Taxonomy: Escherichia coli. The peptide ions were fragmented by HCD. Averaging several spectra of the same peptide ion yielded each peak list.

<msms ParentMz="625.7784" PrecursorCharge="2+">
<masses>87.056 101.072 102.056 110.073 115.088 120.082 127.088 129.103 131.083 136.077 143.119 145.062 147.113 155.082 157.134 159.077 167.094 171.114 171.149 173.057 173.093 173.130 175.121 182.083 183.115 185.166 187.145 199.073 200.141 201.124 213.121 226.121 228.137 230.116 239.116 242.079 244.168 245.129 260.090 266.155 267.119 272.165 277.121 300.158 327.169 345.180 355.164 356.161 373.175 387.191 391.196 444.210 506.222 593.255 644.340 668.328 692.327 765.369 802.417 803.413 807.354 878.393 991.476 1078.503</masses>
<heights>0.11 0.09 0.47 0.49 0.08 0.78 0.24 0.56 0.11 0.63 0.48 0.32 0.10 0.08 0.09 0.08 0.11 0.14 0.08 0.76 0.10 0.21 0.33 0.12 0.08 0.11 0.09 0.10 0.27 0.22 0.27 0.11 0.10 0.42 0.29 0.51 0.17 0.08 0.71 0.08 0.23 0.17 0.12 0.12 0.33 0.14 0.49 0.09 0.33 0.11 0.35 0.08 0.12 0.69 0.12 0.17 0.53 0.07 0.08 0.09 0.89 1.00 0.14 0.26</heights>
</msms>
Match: (carb)-ESLADVSDSER
Probability correct: 99%
Calculated monoisotopic mass: 1249.5422 Da
Cleavages seen: 9 of 10
Protein match: dTDP-glucose 4,6-dehydratase 1 (rfbB, P37759)
Position in protein: 41-51
Residues the ladder does not order: S9-E10
Assigned peaks:
102.056 imm(E)
145.062 a1
173.057 b1
173.130 SL-CO internal
175.121 y1
183.115 SL-H2O internal
201.124 SL internal
242.079 b2-H2O
260.090 b2
272.165 SLA internal
300.158 LAD internal
345.180 a3
355.164 b3-H2O
373.175 b3
387.191 SLAD internal
391.196 y3
444.210 b4
506.222 y4
593.255 y5
692.327 y6
807.354 y7
878.393 y8
991.476 y9
1078.503 y10